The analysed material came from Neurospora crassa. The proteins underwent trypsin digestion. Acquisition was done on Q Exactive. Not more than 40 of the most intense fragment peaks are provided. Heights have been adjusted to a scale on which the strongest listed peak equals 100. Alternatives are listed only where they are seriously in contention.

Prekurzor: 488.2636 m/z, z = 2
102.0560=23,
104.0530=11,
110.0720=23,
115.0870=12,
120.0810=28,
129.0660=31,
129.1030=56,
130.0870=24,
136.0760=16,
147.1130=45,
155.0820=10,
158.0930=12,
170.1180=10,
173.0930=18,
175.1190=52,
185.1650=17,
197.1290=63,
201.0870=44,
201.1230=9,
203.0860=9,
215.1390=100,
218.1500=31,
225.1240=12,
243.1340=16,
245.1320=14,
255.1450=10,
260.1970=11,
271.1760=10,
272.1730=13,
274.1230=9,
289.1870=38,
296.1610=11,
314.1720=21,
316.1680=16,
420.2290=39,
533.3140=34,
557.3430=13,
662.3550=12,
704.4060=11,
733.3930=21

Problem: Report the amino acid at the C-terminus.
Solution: K, lysine.

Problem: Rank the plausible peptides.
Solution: EIAEIMAAK
Probability correct: 0.99
Alternatives: none in contention

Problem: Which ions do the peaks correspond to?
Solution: a1 (102.0560) | immonium M (104.0530) | y1-H2O (129.1030) | y1-NH3 (130.0870) | y1 (147.1130) | int(AE-CO) (173.0930) | int(AE) (201.0870) | y2-NH3 (201.1230) | int(MA) (203.0860) | a2 (215.1390) | y2 (218.1500) | b2-H2O (225.1240) | b2 (243.1340) | int(IM) (245.1320) | y3-H2O (271.1760) | int(MAA) (274.1230) | y3 (289.1870) | b3-H2O (296.1610) | b3 (314.1720) | int(IMA) (316.1680) | y4 (420.2290) | y5 (533.3140) | y6 (662.3550) | y7 (733.3930)

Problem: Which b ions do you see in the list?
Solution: b2 and b3.